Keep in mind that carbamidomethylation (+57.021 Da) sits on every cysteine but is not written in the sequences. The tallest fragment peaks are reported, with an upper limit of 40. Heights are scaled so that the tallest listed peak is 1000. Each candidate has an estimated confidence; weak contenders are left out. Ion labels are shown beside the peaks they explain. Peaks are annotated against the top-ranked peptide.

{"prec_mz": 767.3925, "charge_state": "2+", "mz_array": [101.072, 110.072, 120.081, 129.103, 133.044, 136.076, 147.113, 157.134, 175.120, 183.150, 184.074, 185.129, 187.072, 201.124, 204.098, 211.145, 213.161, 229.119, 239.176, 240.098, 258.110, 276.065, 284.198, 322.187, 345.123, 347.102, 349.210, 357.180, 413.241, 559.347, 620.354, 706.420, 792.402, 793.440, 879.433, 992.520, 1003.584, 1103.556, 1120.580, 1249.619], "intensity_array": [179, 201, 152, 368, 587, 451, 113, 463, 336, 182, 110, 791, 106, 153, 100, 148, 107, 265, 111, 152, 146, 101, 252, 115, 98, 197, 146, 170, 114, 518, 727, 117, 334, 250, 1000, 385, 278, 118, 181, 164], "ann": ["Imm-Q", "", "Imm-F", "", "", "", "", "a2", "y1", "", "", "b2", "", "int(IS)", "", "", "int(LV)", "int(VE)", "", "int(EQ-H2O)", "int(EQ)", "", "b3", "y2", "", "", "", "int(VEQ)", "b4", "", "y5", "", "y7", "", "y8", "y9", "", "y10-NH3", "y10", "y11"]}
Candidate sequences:
1) ALVEQISGDGLQFR at M+1 - 90%
Modifications: none; Formula: C67H109N19O22; Monoisotopic mass: 1531.7995 Da; Bond coverage: 9 of 13; From protein: ABC transporter CDR4 (NCU05591, Q7S6X2); Precursor neutral mass: 1532.770 Da (M+1 peak)

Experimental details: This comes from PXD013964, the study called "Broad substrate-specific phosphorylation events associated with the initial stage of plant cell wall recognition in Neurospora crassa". The sample analysed here came from Neurospora crassa. Sample details: strain: FGSC 2489; genotype: wild type; medium: Vogel's salts, pre-grown on 2% sucrose; treatment: D-xylose; dose: 2 mM; time: 2 minute. Proteins were digested with trypsin. Acquired on Q Exactive.